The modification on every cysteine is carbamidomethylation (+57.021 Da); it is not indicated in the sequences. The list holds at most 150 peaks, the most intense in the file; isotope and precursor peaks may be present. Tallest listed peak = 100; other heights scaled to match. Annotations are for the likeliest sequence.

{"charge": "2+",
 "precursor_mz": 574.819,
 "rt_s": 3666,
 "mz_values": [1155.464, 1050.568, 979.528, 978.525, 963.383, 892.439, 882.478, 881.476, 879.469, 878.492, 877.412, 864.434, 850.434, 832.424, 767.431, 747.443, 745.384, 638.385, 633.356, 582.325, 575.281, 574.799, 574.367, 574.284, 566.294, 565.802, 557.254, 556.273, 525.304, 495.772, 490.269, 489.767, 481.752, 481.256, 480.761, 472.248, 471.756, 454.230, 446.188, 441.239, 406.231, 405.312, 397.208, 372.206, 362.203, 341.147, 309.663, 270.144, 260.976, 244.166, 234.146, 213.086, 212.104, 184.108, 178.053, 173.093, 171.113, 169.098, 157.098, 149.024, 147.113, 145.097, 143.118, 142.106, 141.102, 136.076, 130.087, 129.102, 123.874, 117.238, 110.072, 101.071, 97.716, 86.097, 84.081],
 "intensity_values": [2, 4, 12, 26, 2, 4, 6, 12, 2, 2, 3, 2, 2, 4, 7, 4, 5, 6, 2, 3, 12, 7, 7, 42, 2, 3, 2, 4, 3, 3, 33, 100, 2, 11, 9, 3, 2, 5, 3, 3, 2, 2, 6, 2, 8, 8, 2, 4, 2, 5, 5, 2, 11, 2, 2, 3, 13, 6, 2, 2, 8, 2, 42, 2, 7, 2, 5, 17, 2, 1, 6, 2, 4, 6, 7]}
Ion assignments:
ion	m/z
y1	147.113
y2	234.146
y3	397.208
y4	525.304
y5	638.385
y6	767.431
y7	881.476
y7^2	441.239
y8	978.525
y8^2	489.767
b2	171.113
y1-18	129.102
y1-17	130.087
y8-18^2	480.761
y8-17^2	481.256
a2	143.118
internal PN-28	184.108
internal PN	212.104
internal PNE	341.147
internal PNEL	454.230
internal PNELK	582.325
internal PNELKY	745.384
K-17 immonium	84.081
L/I immonium	86.097
Y immonium	136.076
y8^2 isotope	490.269
y7 isotope	882.478
y8 isotope	979.528
Possible peptides:
1. AVPNELKYSK - very strong, 99%
Calculated mass: 1147.6237 Da
Cleavages seen: 8 of 9
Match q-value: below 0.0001
Protein: Glycine cleavage system H protein (gcvH, P64213)
Position in protein: 2-11
Species: Staphylococcus aureus

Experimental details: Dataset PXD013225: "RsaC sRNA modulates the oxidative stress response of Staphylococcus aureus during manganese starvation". The origin of the sample is Staphylococcus aureus. Sample conditions: material: cytoplasmic proteins; method: label-free nanoLC-MS/MS. Protein cleavage by trypsin.